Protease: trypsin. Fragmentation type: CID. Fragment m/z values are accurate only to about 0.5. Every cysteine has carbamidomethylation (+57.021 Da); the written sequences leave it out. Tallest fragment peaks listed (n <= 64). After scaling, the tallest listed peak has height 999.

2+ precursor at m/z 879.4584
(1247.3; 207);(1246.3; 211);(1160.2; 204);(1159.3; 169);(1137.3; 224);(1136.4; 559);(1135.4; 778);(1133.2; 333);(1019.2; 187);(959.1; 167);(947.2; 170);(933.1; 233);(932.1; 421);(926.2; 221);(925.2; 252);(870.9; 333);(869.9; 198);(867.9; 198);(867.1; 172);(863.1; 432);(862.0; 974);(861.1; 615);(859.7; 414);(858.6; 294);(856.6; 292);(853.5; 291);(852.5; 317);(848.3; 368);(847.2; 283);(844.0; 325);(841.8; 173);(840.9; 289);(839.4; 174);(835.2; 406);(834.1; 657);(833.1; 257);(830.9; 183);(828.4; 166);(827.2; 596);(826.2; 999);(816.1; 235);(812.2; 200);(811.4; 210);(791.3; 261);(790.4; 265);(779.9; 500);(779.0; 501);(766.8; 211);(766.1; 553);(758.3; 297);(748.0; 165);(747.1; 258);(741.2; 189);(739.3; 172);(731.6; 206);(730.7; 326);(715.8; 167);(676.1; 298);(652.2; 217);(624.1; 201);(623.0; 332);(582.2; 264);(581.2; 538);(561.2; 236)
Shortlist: {"YSDEQPLVSSAPLPVR": 0.90}
Monoisotopic mass: 1756.8996 Da | Bond coverage: 6 of 15 | Observed mass: 1756.902 Da
Assignments: y5 (581.2), y6 (652.2), y7 (739.3), y8 (826.2), y9 (925.2), y11 (1135.4), b5 (623.0), b7 (833.1), b9 (1019.2), b7-NH3 (816.1), b11-H2O (1159.3), y5 isotope (582.2), y8 isotope (827.2), y11 isotope (1136.4)